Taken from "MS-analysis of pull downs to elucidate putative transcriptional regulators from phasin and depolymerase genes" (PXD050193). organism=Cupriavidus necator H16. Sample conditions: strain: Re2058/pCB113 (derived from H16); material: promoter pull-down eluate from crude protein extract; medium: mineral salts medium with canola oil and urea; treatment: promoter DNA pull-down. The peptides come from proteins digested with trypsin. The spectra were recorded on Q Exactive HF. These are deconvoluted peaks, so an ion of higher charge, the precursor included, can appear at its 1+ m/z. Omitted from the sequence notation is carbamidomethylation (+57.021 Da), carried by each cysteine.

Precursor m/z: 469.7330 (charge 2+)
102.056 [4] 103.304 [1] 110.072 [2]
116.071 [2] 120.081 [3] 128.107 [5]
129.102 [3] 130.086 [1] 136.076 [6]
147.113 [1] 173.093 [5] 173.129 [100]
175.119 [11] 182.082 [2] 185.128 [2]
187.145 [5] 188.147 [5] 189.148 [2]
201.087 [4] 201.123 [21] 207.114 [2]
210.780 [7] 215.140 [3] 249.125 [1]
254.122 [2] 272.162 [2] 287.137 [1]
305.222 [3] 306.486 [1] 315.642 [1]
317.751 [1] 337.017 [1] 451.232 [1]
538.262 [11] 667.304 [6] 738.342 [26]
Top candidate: SLAESFER
Confidence: 99%
Next best: nothing close
Chemical formula: C40H63N11O15 | Monoisotopic mass: 937.4505 Da | Precursor error: +1.0 ppm | Backbone bonds with an ion: 5 of 7 | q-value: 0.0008 | Source protein: ABC-type transporter, periplasmic component: MolT family (modA, Q0KDU6) | Protein positions: 46-53 | Precursor neutral mass: 937.451 Da | Stretches of unproven order: S1-L2, F6-E7
Assigned peaks: 175.119 (y1), 451.232 (y3), 538.262 (y4), 667.304 (y5), 738.342 (y6), 201.123 (b2), 272.162 (b3), 287.137 (y2-NH3), 173.129 (a2), 173.093 (internal-AE-CO), 185.128 (internal-LA), 201.087 (internal-AE), 102.056 (imm(E)), 120.081 (imm(F))